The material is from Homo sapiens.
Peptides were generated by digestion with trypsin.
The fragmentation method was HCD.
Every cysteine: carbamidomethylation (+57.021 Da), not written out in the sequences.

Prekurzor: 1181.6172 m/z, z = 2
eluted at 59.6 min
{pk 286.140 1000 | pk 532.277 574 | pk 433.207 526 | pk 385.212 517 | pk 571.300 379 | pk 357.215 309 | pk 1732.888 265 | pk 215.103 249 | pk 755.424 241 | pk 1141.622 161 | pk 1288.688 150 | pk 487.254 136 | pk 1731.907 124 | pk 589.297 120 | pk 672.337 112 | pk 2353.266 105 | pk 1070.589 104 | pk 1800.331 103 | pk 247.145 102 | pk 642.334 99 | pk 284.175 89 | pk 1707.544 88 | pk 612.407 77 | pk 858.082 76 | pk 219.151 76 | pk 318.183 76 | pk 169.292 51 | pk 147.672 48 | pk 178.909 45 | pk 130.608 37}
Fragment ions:
284.18 y2 +HK
571.30 y4 +WT
642.33 y5 +A
755.42 y6 +L
1070.59 y9 +AML
1141.62 y10 +A
1288.69 y11 +F
1731.91 y16
215.10 b2 +VD
286.14 b3 +A
385.21 b4 +V
532.28 b5 +F
357.22 a4
219.15 int VF-CO
247.15 int VF
318.18 int AVF
433.21 int DAVF
Peptide call: VDAVFVGTGDLFAAMLLAWTHK (0.99)
PTMs: none
Precursor error: +0.3 ppm
From protein: Pyridoxal kinase (PDXK, O00764)
Residues: 226-247
Precursor neutral mass: 2361.220 Da
Residues whose order the peaks leave open: V1-D2, G7-L11, A14-L16, W19-T20, H21-K22